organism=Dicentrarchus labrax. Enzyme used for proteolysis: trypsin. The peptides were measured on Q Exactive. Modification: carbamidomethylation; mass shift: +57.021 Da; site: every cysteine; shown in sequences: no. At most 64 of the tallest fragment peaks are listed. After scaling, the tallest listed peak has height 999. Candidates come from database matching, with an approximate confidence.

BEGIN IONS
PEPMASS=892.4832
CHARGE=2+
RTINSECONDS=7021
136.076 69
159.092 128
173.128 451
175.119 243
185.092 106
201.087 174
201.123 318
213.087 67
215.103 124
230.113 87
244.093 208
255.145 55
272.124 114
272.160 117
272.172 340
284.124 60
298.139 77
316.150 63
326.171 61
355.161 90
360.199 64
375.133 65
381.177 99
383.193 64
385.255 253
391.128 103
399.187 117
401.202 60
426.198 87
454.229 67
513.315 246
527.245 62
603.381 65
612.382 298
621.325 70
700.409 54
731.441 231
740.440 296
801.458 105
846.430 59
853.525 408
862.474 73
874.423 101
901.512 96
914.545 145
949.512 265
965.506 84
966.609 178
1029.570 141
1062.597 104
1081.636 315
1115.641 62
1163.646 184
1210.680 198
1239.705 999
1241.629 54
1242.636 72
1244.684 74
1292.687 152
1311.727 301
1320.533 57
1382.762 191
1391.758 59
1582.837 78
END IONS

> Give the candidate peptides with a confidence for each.
1. VDTTQPIDLTQLVNAR (0.99)

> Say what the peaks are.
y_1 175.119
b_2 215.103
b_3-H2O 298.139
b_3 316.150
int. PID 326.171
y_3 360.199
b_4-H2O 399.187
int. QPID 454.229
b_5-H2O 527.245
y_6 700.409
y_7 801.458
y_8 914.545
y_9 1029.570
y_11 1239.705
Probable second peptide in the scan: TVAEATEDILQVQLPR (2+, m/z 891.98): b_2 201.123, b_3 272.160, y_2 272.172, y_3 385.255, b_4 401.202, y_4 513.315, y_5 612.382, y_6 740.440, y_7 853.525, y_8 966.609, y_9 1081.636, y_10 1210.680, y_11 1311.727, y_12 1382.762, y_14 1582.837